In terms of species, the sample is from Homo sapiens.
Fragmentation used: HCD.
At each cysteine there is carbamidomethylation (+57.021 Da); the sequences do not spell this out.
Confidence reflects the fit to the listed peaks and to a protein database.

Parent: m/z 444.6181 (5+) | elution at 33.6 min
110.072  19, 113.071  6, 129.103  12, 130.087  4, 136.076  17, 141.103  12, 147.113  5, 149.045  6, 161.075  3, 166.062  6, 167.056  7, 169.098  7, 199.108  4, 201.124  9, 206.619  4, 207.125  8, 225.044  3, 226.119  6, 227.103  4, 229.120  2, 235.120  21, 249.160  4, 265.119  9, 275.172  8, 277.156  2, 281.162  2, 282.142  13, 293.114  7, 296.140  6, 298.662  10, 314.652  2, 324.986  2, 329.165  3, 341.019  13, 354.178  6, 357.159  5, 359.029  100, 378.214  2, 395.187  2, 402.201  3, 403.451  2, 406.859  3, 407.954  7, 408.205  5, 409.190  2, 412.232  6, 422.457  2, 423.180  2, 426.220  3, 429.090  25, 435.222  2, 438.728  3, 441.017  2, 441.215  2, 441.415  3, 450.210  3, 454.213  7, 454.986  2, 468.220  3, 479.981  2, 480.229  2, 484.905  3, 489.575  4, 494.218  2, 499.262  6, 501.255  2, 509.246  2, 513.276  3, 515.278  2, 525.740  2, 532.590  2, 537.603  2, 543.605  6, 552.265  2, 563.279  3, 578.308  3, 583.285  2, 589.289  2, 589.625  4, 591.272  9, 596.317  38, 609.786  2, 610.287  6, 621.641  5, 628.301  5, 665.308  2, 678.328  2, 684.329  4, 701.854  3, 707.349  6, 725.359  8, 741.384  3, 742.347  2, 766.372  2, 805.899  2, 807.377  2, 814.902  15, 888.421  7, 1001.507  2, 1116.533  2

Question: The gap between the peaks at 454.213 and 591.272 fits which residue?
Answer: A gap of 137.059 fits histidine (H), residue mass 137.059.

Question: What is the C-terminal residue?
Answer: Lysine, written K.

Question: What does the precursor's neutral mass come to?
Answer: (m/z − 1.00728) × 5 = 2218.054 Da.

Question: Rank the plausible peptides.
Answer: PAGMPHPETGKDLYEPSHGAK (confidence 99%)

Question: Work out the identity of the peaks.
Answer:
  110.072 Imm-H
  129.103 y1-H2O
  130.087 y1-NH3
  136.076 Imm-Y
  141.103 a2
  147.113 y1
  169.098 b2
  199.108 int. PE-CO
  201.124 y2-NH3
  206.619 y4^2
  207.125 int. PH-CO
  226.119 b3
  227.103 int. PE
  229.120 int. DL
  235.120 int. PH
  249.160 int. LY-CO
  265.119 int. YE-CO
  275.172 y3
  277.156 int. LY
  293.114 int. YE
  296.140 b6^2
  298.662 y6^2
  329.165 a4
  354.178 y7-H2O^2
  357.159 b4
  402.201 int. TGKD
  406.859 b12^3
  409.190 b8^2
  412.232 y4
  423.180 int. GMPH
  426.220 a5
  441.017 prec-H2O^5
  441.215 prec-NH3^5
  441.415 prec-NH3^5 isotope
  450.210 int. PSHGA
  454.213 b5
  499.262 y5
  501.255 y9^2
  543.605 y15^3
  552.265 b11^2
  563.279 a6
  578.308 y6-H2O
  589.289 y16^3
  589.625 y16^3 isotope
  591.272 b6
  596.317 y6
  609.786 b12^2
  621.641 y17^3
  684.329 y19^3
  701.854 y13^2
  707.349 y7-H2O
  725.359 y7
  766.372 y14^2
  805.899 y15-H2O^2
  814.902 y15^2
  888.421 y8
  1001.507 y9
  1116.533 y10

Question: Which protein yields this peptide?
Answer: Bifunctional 3'-phosphoadenosine 5'-phosphosulfate synthase 1 (PAPSS1, O43252), residues 524 to 544.

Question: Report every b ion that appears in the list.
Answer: b2, b3, b4, b5, b6, b8, b11 and b12.

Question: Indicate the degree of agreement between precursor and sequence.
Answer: The deviation from the calculated m/z of 444.6168 is +2.9 ppm.

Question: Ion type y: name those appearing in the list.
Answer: y1, y3, y4, y5, y6, y7, y8, y9, y10, y13, y14, y15, y16, y17 and y19.